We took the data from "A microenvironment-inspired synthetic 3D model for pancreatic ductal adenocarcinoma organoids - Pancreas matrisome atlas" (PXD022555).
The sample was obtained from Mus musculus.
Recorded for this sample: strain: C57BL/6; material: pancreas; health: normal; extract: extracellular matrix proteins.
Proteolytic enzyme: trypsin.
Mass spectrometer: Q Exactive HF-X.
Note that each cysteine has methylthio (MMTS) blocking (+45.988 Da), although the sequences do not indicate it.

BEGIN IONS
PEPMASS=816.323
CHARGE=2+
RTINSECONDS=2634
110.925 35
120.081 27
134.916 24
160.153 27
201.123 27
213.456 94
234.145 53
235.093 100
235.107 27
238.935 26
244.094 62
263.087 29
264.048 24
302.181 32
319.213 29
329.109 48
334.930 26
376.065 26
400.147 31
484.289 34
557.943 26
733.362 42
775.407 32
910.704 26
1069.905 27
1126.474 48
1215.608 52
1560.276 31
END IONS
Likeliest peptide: LCNECSDGSFHLSK
Reliability: very likely
Calculated mass: 1630.6248 Da
Intensity explained: 30%
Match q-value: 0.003
Protein match: Basement membrane-specific heparan sulfate proteoglycan core protein (Hspg2, Q05793)
Organism: Mus musculus
Observed mass: 1630.631 Da
Peak labels:
imm. F	120.081
y2	234.145
a2	235.093
b2	263.087
y4	484.289
y7	775.407
y10	1126.474